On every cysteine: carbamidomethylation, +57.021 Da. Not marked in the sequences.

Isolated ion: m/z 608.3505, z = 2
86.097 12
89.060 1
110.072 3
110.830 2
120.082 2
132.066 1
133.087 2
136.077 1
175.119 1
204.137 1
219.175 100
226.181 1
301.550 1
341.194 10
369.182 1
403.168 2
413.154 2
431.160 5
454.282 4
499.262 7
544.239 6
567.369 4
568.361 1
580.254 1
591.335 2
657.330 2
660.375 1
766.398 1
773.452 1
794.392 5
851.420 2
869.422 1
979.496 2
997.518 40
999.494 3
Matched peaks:
mz,ion
86.097,imm L/I
110.072,imm H
136.077,imm Y
204.137,y2
341.194,y3
454.282,y4
567.369,y5
Sequence: YRDTLILHGK
Match confidence: 0.90
Alternative assignments: none
Mods: none
Monoisotopic mass: 1214.6772 Da
Precursor mass error: +7.6 ppm
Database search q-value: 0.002
Source protein: Serine/threonine-protein kinase Nek4 (NEK4, P51957)
Protein positions: 742-751
Neutral mass: 1214.686 Da
Order not shown by the fragments: Y1-L5, G9-K10

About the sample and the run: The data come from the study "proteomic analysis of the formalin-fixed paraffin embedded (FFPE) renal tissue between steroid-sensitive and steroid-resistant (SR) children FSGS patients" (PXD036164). Taxon: Homo sapiens. Recorded for this sample: material: kidney biopsy, formalin-fixed paraffin-embedded; clinical group: focal segmental glomerulosclerosis (children). The enzyme used for digestion was trypsin. Instrument: Q Exactive HF, HCD.